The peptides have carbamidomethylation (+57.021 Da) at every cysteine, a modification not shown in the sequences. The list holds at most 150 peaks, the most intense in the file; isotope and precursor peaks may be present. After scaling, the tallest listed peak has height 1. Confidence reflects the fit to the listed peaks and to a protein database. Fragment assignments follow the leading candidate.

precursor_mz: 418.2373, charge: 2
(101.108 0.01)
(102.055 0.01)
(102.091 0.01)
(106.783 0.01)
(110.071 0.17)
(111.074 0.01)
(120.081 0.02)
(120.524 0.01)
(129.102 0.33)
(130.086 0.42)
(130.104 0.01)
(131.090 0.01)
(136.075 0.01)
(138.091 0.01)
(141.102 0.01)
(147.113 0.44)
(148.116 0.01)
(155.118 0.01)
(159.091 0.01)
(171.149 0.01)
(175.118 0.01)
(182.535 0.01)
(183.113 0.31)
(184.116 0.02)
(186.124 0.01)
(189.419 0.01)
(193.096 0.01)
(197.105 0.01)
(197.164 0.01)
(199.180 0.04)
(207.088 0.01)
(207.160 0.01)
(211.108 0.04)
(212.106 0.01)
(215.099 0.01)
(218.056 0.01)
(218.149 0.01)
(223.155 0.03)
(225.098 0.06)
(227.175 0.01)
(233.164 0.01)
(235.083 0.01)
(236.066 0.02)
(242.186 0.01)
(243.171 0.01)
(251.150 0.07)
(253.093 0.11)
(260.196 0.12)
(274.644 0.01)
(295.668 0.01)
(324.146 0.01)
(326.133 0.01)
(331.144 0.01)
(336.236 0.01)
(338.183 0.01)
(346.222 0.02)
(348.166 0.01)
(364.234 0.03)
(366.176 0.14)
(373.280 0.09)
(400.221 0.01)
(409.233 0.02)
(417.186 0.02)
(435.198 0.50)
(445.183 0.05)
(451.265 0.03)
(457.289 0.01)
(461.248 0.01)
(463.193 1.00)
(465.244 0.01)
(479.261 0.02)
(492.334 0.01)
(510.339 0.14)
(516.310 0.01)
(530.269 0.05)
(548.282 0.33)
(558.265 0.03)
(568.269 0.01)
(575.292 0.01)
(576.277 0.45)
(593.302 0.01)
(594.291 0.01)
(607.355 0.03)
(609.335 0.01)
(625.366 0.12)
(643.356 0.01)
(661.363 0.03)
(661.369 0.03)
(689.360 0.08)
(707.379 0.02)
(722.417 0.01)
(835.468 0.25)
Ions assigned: 147.113 y1 +K; 260.196 y2 +I; 373.280 y3 +L; 510.339 y4 +H; 625.366 y5 +D; 211.108 b2 +(-17.03)-QV; 326.133 b3 +D; 463.193 b4 +H; 576.277 b5 +L; 689.360 b6 +I; 129.102 y1-H2O; 130.086 y1-NH3; 242.186 y2-H2O; 243.171 y2-NH3; 607.355 y5-H2O; 193.096 b2-H2O; 445.183 b4-H2O; 558.265 b5-H2O; 183.113 a2; 435.198 a4; 548.282 a5; 661.363 a6; 409.233 p-H2O++; 835.468 p; 199.180 internal LI-CO; 223.155 internal HL-CO; 225.098 internal DH-CO; 227.175 internal LI; 251.150 internal HL; 253.093 internal DH; 364.234 internal HLI; 366.176 internal DHL; 465.244 internal VDHL; 479.261 internal DHLI; 101.108 immonium K; 110.071 immonium H; 111.074 immonium H M+1; 130.104 y1-H2O M+1; 131.090 y1-NH3 M+1; 148.116 y1 M+1; 184.116 a2 M+1
Top candidate: (-17.03)-QVDHLIK
Certainty: 99%
Lower-ranked matches: none found
Modifications: cyclisation to pyroglutamate on the N-terminus | Formula: C38H62N10O11 | Calculated monoisotopic mass: 834.4600 Da | Precursor mass error: +0.1 ppm | Share of listed intensity explained: 92% | Bond coverage: 5 of 6 | Measured neutral mass: 834.460 Da | Residues the ladder does not order: Q1-V2

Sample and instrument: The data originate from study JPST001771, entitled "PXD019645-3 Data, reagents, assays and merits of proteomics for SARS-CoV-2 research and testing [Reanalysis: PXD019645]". Conditions of this sample: material: cells. The protease used was trypsin. Spectrometer: Orbitrap Fusion Lumos.